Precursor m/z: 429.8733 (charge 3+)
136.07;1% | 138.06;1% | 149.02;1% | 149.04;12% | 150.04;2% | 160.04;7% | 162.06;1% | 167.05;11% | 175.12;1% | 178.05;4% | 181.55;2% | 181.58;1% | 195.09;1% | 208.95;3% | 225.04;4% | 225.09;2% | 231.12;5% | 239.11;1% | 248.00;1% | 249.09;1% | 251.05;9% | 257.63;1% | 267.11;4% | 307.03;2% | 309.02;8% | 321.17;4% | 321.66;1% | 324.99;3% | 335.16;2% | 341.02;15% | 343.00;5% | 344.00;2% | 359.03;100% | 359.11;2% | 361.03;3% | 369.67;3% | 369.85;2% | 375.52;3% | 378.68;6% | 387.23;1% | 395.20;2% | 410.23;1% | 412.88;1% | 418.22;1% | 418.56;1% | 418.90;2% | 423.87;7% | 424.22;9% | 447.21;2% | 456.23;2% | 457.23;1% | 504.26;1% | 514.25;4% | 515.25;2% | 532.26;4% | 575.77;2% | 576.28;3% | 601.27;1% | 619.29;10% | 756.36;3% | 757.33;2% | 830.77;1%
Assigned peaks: y5 619.29, y9++ 575.77, b2 267.11, b3 395.20, b4 532.26, b6 756.36, b6++ 378.68, b7++ 447.21, b2-H2O 249.09, b4-H2O 514.25, b4-H2O++ 257.63, b6-H2O++ 369.67, a2 239.11, p-H2O+++ 423.87, imm Y 136.07, y9++ isotope 576.28
Match: HEKHHSHRGY
Match probability: 0.99
Modifications: none
Error: -2.8 ppm
Cleavages seen: 7 of 9
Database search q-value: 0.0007
Protein's organism: Homo sapiens
Neutral mass: 1286.598 Da

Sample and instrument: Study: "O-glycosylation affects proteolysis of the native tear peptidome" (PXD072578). This one is from Homo sapiens. Recorded for this sample: material: tear fluid; extract: endogenous peptides (10 kDa filtrate). The peptides went into the measurement without being digested by a protease. Instrument: Orbitrap Eclipse; fragmentation: HCD.